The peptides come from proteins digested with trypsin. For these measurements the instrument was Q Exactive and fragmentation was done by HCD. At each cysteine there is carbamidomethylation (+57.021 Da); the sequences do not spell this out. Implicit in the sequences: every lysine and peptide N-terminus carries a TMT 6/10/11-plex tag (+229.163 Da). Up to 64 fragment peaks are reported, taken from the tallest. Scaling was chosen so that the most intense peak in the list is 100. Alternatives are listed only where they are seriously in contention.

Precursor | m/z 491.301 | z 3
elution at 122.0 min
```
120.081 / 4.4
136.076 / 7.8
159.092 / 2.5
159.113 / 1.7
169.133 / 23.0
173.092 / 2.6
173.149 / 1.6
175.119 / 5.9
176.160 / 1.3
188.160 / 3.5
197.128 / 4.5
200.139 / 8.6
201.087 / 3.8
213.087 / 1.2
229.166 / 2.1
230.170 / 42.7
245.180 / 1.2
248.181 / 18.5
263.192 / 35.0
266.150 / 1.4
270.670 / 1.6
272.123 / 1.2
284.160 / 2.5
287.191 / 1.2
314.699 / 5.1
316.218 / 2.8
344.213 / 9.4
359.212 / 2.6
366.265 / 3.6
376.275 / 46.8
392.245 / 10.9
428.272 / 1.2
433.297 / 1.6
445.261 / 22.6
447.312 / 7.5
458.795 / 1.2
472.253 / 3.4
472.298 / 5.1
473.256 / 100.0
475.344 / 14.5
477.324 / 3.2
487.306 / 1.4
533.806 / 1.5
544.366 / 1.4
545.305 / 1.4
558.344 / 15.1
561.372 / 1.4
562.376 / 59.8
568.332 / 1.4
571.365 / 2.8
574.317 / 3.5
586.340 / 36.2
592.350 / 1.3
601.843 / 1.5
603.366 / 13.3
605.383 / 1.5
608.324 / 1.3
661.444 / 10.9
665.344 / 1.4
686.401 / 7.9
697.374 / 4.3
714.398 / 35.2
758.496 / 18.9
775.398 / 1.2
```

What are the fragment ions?
473.256 (b3) | 562.376 (y3) | 376.275 (y1) | 230.170 (whole tag) | 586.340 (b4) | 714.398 (b5) | 169.133 (int. PV-CO) | 445.261 (a3) | 758.496 (y5) | 558.344 (a4) | 475.344 (y2) | 661.444 (y4) | 344.213 (b2) | 686.401 (a5) | 197.128 (int. PV) | 697.374 (b5-NH3) | 316.218 (a2) | 284.160 (int. PVS) | 544.366 (y3-H2O) | 266.150 (int. PVS-H2O) | 568.332 (b4-H2O) | 287.191 (b1)

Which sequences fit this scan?
GGEIQPVSVK (prob. 0.99)